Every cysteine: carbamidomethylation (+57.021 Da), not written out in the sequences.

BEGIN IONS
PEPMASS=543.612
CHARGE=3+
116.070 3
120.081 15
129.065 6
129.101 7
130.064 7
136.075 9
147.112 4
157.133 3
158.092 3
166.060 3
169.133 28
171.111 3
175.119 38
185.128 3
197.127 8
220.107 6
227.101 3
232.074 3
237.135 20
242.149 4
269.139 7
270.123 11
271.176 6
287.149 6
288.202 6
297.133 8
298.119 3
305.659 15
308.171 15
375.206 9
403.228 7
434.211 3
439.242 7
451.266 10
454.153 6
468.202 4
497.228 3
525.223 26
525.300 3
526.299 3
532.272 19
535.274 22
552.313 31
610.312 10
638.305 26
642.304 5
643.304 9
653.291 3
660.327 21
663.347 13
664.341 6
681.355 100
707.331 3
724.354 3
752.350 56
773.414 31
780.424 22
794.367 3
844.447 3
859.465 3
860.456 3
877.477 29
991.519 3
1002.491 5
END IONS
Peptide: VHACGINPVETYIR
Confidence in the match: 0.99
Could also be: none close
Calculated monoisotopic mass: 1627.8141 Da | Intensity explained: 65% | Bond coverage: 12 of 13 | Observed mass: 1627.814 Da | Residues the ladder does not order: V1-H2
Labelled peaks:
| m/z | ion |
|---|---|
| 136.075 | imm Y |
| 158.092 | y1-NH3 |
| 169.133 | PV-CO internal |
| 171.111 | GI internal |
| 175.119 | y1 |
| 197.127 | PV internal |
| 232.074 | AC internal |
| 237.135 | b2 |
| 271.176 | y2-NH3 |
| 288.202 | y2 |
| 308.171 | b3 |
| 439.242 | y7 2+ |
| 451.266 | y3 |
| 468.202 | b4 |
| 497.228 | a5 |
| 525.223 | b5 |
| 552.313 | y4 |
| 610.312 | a6 |
| 638.305 | b6 |
| 663.347 | y5-H2O |
| 664.341 | y5-H2O isotope |
| 681.355 | y5 |
| 724.354 | a7 |
| 752.350 | b7 |
| 780.424 | y6 |
| 859.465 | y7-H2O |
| 860.456 | y7-NH3 |
| 877.477 | y7 |
| 991.519 | y8 |

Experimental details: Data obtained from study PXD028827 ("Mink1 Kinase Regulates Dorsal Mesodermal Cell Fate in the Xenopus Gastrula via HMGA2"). Material from Xenopus tropicalis was analysed. Sample details: material: whole embryo lysate, soluble fraction; genotype: mink1 crispant; treatment: Cas9 with mink1 sgRNA injection; time: stage 12. Acquired on LTQ Orbitrap Elite.